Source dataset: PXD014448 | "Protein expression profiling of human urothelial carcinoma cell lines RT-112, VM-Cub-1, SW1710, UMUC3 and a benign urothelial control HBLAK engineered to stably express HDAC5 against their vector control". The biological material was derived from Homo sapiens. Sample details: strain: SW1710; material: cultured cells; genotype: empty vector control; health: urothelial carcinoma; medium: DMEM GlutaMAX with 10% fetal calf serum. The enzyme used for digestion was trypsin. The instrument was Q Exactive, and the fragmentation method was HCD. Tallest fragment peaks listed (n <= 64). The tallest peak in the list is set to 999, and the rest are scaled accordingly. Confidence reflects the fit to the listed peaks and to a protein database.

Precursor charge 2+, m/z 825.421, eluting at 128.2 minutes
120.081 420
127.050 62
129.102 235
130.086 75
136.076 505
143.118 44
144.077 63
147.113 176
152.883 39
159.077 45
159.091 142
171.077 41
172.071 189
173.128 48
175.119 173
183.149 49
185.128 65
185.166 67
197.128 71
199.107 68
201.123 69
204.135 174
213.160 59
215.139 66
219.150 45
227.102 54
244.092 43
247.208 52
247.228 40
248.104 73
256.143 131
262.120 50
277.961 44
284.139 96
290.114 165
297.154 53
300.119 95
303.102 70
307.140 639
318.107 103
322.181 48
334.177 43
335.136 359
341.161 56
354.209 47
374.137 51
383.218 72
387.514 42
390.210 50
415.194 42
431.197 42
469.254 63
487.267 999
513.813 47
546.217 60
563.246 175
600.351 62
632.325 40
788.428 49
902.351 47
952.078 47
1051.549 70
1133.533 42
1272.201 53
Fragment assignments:
y(1)-H2O	129.102
y(1)-NH3	130.086
immonium Y	136.076
a(1)	144.077
y(1)	147.113
immonium W	159.091
b(1)	172.071
int. SI-CO	173.128
int. LT-H2O	197.128
int. SI	201.123
y(2)	204.135
int. LT	215.139
int. PW-CO	256.143
int. PW	284.139
a(2)	307.140
b(2)-NH3	318.107
b(2)	335.136
int. PWG	341.161
y(3)	390.210
b(3)-NH3	431.197
y(4)-H2O	469.254
y(4)	487.267
b(4)-NH3	546.217
b(4)	563.246
y(5)	600.351
y(7)	788.428
Sequence: [+57.0215]-NYLDWLTSIPWGK (confidence 85%) / something unlisted (confidence 15%)
Matched intensity: 64%; Bond coverage: 9 of 12; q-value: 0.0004; Protein's organism: Homo sapiens; Precursor neutral mass: 1648.827 Da